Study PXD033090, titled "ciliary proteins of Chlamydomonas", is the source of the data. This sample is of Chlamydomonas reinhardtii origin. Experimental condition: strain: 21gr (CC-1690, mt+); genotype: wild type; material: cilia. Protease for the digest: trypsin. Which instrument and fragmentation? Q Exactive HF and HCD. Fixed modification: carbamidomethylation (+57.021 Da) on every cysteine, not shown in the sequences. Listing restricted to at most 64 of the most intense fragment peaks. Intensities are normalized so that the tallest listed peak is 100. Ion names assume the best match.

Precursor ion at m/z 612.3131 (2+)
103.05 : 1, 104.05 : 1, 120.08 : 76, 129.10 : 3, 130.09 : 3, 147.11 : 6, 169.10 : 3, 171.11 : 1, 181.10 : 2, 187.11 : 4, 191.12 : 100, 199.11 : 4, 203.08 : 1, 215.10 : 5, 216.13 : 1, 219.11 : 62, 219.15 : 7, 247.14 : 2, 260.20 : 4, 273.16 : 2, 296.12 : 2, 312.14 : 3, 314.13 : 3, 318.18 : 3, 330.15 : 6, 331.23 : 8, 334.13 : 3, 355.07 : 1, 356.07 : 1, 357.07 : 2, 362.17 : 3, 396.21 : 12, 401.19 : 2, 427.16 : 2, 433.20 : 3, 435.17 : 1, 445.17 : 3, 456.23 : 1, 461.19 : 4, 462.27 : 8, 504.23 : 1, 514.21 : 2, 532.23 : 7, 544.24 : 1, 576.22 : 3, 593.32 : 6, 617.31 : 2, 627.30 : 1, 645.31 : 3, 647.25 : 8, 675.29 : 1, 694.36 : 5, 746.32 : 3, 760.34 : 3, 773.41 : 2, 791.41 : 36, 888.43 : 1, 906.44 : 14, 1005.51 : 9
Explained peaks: 191.12 a2, 120.08 immonium F, 219.11 b2, 791.41 y7, 906.44 y8, 396.21 y7^2, 1005.51 y9, 331.23 y3, 462.27 y4, 532.23 int PTMMA, 593.32 y5, 330.15 int PTM, 147.11 y1, 694.36 y6, 215.10 int VD, 260.20 y2, 199.11 int PT, 461.19 int PTMM, 187.11 int VD-CO, 362.17 int FVD, 318.18 b3, 645.31 int PTMMAL, 334.13 int MMA, 129.10 y1-H2O, 312.14 int PTM-H2O, 314.13 int DPT, 130.09 y1-NH3, 445.17 int DPTM, 296.12 int DPT-H2O, 247.14 int FV, 181.10 int PT-H2O, 773.41 y7-H2O, 171.11 int PT-CO, 104.05 immonium M, 203.08 int MA, 435.17 int TMMA, 888.43 y8-H2O
Candidate sequences:
1) AFVDPTMMALK (confidence 99%)
Modified residues: none
Molecular formula: C55H90N12O15S2
Precursor error: +2.2 ppm
Intensity explained: 89%
Organism: Chlamydomonas reinhardtii
Precursor neutral mass: 1222.612 Da
Order not shown by the fragments: A1-F2